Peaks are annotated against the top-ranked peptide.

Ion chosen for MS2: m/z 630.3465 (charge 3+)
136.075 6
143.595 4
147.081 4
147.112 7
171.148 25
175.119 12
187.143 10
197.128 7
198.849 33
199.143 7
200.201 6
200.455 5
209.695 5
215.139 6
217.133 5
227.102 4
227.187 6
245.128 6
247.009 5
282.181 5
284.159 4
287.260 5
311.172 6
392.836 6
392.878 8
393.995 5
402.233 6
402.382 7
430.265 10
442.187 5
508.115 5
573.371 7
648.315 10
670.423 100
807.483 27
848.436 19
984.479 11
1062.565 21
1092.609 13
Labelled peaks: y1 +R (175.119); y5 (573.371); y6 +P (670.423); y7 +H (807.483); y10 +EGV (1092.609); b3 +(-17.03)-QAK (311.172); b3-H2O++ (147.081); internal-PSV (284.159)
ID: (-17.03)-QAKPFLEEGVHPSVIVR (confidence 0.90)
Formula: C87H137N23O24; Monoisotopic mass: 1888.0207 Da; Matched intensity: 39%; Bonds covered: 6 of 16; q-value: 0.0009; Protein: T-complex protein 1 subunit eta (A0A3Q0KPW4); Location: 108-124; Organism: Schistosoma mansoni; Neutral mass: 1888.018 Da; Residues whose order the peaks leave open: Q1-K3, P4-E7, E8-V10, S13-V16

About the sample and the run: The sample was prepared from Schistosoma mansoni. Sample conditions: material: esophageal fragment of adult worm; time: adult, 45 days after mouse infection. The peptides result from digestion with trypsin. Data acquired on Q Exactive HF.